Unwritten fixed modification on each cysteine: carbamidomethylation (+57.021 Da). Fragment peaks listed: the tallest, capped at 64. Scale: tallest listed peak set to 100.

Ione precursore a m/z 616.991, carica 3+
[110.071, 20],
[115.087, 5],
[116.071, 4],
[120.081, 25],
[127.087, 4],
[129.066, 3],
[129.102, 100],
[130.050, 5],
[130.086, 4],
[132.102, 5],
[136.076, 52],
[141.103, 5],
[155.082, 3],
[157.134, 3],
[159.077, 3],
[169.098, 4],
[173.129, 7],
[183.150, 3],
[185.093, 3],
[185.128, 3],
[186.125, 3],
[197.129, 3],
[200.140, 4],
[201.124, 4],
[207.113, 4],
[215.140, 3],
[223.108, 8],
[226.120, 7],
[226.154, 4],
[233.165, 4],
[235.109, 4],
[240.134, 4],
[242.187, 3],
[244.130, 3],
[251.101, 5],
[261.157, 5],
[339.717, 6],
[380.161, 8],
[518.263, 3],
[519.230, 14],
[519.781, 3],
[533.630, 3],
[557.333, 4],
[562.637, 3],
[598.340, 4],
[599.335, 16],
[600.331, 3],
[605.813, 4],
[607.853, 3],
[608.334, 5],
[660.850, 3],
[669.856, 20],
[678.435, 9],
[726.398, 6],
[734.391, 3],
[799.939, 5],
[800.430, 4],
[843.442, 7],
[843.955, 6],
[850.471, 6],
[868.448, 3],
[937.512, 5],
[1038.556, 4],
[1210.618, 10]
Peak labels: 132.102: y1, 678.435: y5, 339.717: y5 2+, 850.471: y7, 937.512: y8, 1038.556: y9, 519.781: y9 2+, 1210.618: y11, 605.813: y11 2+, 669.856: y12 2+, 726.398: y13 2+, 799.939: y14 2+, 843.442: y15 2+, 562.637: y15 3+, 251.101: b2, 660.850: y12-H2O 2+, 380.161: b3-H2O, 223.108: a2, 120.081: immonium F, 136.076: immonium Y
Possible sequences:
1. YSFIKGDTSGDYRKVL (confidence 99%)
Chemical formula: C84H129N21O26
Theoretical neutral mass: 1847.9418 Da
Cleavages seen: 10 of 15
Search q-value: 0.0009
Source protein: Annexin A4 (ANXA4, P09525)
Observed mass: 1847.951 Da

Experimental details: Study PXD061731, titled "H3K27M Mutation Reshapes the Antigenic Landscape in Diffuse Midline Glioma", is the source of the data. Species of origin: Homo sapiens. Cell pellets lysed in CHAPS buffer; HLA-I complexes immunoprecipitated with W6/32 on magnetic protein A beads; acid elution, C18 cleanup, stepwise acetonitrile fractions pooled into three pools; nanoLC C18 90-min gradient, Orbitrap Exploris 480 DDA, HCD. The peptides were measured without protease digestion. Peptides were fragmented with HCD and the spectra were recorded on Orbitrap Exploris 480.